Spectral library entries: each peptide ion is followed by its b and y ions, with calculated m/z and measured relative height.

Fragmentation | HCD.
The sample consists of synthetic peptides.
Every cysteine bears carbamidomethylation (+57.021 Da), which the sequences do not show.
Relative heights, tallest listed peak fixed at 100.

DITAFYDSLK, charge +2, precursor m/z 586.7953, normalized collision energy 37
147.11 37 y1
229.12 89 b2
260.20 21 y2
313.16 5 y5^2+
330.17 21 b3
347.23 74 y3
462.26 53 y4
625.32 79 y5
772.39 100 y6
843.42 53 y7
944.47 79 y8

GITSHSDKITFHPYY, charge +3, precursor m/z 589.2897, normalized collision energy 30
171.11 39 b2
182.08 27 y1
272.16 10 b3
345.14 28 y2
413.71 3 b8^2+
414.19 2 y6^2+
442.20 100 y3
470.25 12 b9^2+
496.25 7 b5
520.77 3 b10^2+
534.78 3 y8^2+
579.26 10 y4
583.28 13 b6
594.31 2 b11^2+
635.81 4 y10^2+
662.84 62 b12^2+
698.31 11 b7
704.34 21 y11^2+
711.36 6 b13^2+
726.32 8 y5
747.85 17 y12^2+
792.89 6 b14^2+
798.38 84 y13^2+
826.41 17 b8
827.37 34 y6
939.49 1 b9
940.46 10 y7
1068.55 3 y8
1183.58 2 y9
1187.61 1 b11
1270.61 6 y10

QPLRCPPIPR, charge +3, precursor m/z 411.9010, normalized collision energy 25
175.12 7 y1
272.17 46 y2
290.18 25 y5^2+
385.26 11 y3
448.25 21 y7^2+
482.31 100 y4
495.30 11 b4
504.79 14 y8^2+
553.32 11 y9^2+
579.36 25 y5

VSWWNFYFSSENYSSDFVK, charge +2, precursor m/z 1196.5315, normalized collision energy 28
147.11 10 y1
246.18 27 y2
373.19 27 b3
393.25 12 y3
508.28 8 y4
559.27 21 b4
595.31 23 y5
673.31 12 b5
682.34 46 y6
820.38 27 b6
845.40 25 y7
959.45 32 y8
983.44 8 b7
1088.49 24 y9
1175.52 58 y10
1262.55 100 y11
1409.62 96 y12
1572.69 85 y13
1719.75 24 y14

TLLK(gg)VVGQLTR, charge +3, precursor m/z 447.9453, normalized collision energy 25
175.12 4 y1
195.13 1 y3^2+
215.14 35 b2
259.16 1 y4^2+
276.17 10 y2
285.68 2 b4^2+
287.67 2 y5^2+
328.22 4 b3
335.22 3 b5^2+
337.20 4 y6^2+
389.25 17 y3
507.81 30 y8^2+
517.31 10 y4
564.35 100 y9^2+
570.36 5 b4
574.33 73 y5
620.89 3 y10^2+
669.43 15 b5
673.40 36 y6
768.50 3 b6
772.47 33 y7
953.58 1 b8
1014.61 1 y8

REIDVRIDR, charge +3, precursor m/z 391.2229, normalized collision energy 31
175.12 9 y1
280.17 1 y4^2+
286.15 3 b2
290.15 2 y2
329.70 100 y5^2+
385.22 2 b6^2+
399.24 3 b3
403.23 7 y3
499.27 2 b8^2+
508.28 4 y8^2+
514.26 44 b4

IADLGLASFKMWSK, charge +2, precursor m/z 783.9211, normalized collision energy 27
147.11 23 y1
185.13 15 b2
234.14 43 y2
300.16 71 b3
413.24 8 b4
420.22 17 y3
470.26 33 b5
551.26 14 y4
577.80 18 y10^2+
583.34 19 b6
634.35 47 y11^2+
654.38 15 b7
679.36 8 y5
691.86 73 y12^2+
727.38 40 y13^2+
826.43 21 y6
913.46 62 y7
984.50 100 y8
1097.58 31 y9
1147.62 15 b11
1154.60 85 y10
1267.69 18 y11
1382.71 7 y12

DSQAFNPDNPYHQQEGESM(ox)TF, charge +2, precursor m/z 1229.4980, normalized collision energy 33
166.09 6 y1
203.07 6 b2
267.13 15 y2
331.12 46 b3
402.16 100 b4
414.17 9 y3
501.20 5 y4
549.23 21 b5
605.25 2 y10^2+
663.27 11 b6
760.33 2 b7
816.31 4 y7
898.37 2 y15^2+
944.37 3 y8
955.39 2 y16^2+
989.40 3 b9
1209.48 4 y10
1386.57 3 b12
1469.60 4 y12

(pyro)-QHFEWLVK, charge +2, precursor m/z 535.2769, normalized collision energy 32
147.11 51 y1
246.18 32 y2
249.10 100 b2
356.15 3 b5^2+
359.27 12 y3
396.17 28 b3
479.76 5 y7^2+
525.21 52 b4
545.34 20 y4
674.39 22 y5
711.29 50 b5
821.46 42 y6
824.37 26 b6
923.44 3 b7